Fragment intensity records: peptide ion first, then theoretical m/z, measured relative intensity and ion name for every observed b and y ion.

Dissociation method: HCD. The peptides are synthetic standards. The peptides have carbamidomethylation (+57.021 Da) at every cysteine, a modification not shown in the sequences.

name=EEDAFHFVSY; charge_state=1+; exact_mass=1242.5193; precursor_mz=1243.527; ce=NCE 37
Peak & m/z & Int. (%) & annotation \\
1 & 182.081 & 6 & y1 \\
2 & 259.092 & 15 & b2 \\
3 & 269.113 & 15 & y2 \\
4 & 374.119 & 60 & b3 \\
5 & 445.157 & 62 & b4 \\
6 & 592.225 & 31 & b5 \\
7 & 652.309 & 7 & y5 \\
8 & 729.284 & 100 & b6 \\
9 & 876.352 & 24 & b7 \\
10 & 975.421 & 2 & b8 \\

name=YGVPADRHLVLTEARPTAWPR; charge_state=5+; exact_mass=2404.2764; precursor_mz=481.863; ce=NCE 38
Peak & m/z & Int. (%) & annotation \\
1 & 175.119 & 38 & y1 \\
2 & 221.092 & 31 & b2 \\
3 & 272.172 & 29 & y2 \\
4 & 299.484 & 4 & b8^3+ \\
5 & 320.160 & 7 & b3 \\
6 & 337.179 & 4 & b9^3+ \\
7 & 364.198 & 8 & y6^2+ \\
8 & 380.193 & 3 & b7^2+ \\
9 & 442.248 & 6 & y7^2+ \\
10 & 448.722 & 17 & b8^2+ \\
11 & 477.767 & 96 & y8^2+ \\
12 & 505.264 & 11 & b9^2+ \\
13 & 529.288 & 12 & y4 \\
14 & 542.288 & 34 & y9^2+ \\
15 & 554.799 & 4 & b10^2+ \\
16 & 592.812 & 89 & y10^2+ \\
17 & 601.676 & 12 & y15^3+ \\
18 & 630.336 & 5 & y5 \\
19 & 640.018 & 7 & y16^3+ \\
20 & 649.354 & 100 & y11^2+ \\
21 & 663.697 & 32 & y17^3+ \\
22 & 696.048 & 61 & y18^3+ \\
23 & 698.888 & 33 & y12^2+ \\
24 & 727.389 & 61 & y6 \\
25 & 755.430 & 8 & y13^2+ \\
26 & 759.378 & 5 & b7 \\
27 & 823.960 & 11 & y14^2+ \\
28 & 896.437 & 7 & b8 \\

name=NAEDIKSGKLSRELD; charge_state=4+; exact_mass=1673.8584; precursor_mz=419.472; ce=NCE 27
Peak & m/z & Int. (%) & annotation \\
1 & 134.045 & 57 & y1 \\
2 & 186.087 & 11 & b2 \\
3 & 366.698 & 11 & y6^2+ \\
4 & 378.216 & 16 & y10^3+ \\
5 & 415.910 & 100 & y11^3+ \\
6 & 454.253 & 63 & y12^3+ \\
7 & 459.256 & 8 & y8^2+ \\
8 & 497.267 & 50 & y13^3+ \\
9 & 502.772 & 77 & y9^2+ \\
10 & 520.946 & 41 & y14^3+ \\
11 & 528.788 & 4 & b10^2+ \\
12 & 566.820 & 50 & y10^2+ \\
13 & 619.305 & 26 & y5 \\
14 & 623.362 & 17 & y11^2+ \\
15 & 680.875 & 22 & y12^2+ \\
16 & 732.389 & 19 & y6 \\
17 & 745.396 & 8 & y13^2+ \\

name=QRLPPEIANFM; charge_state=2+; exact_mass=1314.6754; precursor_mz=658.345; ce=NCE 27
Peak & m/z & Int. (%) & annotation \\
1 & 150.058 & 20 & y1 \\
2 & 297.127 & 47 & y2 \\
3 & 398.251 & 26 & b3 \\
4 & 417.745 & 53 & b7^2+ \\
5 & 453.264 & 48 & b8^2+ \\
6 & 510.285 & 41 & b9^2+ \\
7 & 583.819 & 36 & b10^2+ \\
8 & 721.399 & 56 & b6 \\
9 & 834.483 & 37 & b7 \\
10 & 905.520 & 71 & b8 \\
11 & 1019.563 & 100 & b9 \\

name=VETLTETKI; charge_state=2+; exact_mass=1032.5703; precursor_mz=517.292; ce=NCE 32
Peak & m/z & Int. (%) & annotation \\
1 & 132.102 & 7 & y1 \\
2 & 229.118 & 98 & b2 \\
3 & 260.197 & 26 & y2 \\
4 & 296.171 & 1 & y5^2+ \\
5 & 330.166 & 23 & b3 \\
6 & 352.713 & 1 & y6^2+ \\
7 & 361.245 & 36 & y3 \\
8 & 443.250 & 1 & b4 \\
9 & 451.745 & 1 & b8^2+ \\
10 & 490.287 & 15 & y4 \\
11 & 591.335 & 59 & y5 \\
12 & 704.419 & 22 & y6 \\
13 & 805.467 & 100 & y7 \\
14 & 902.483 & 1 & b8 \\
15 & 934.509 & 30 & y8 \\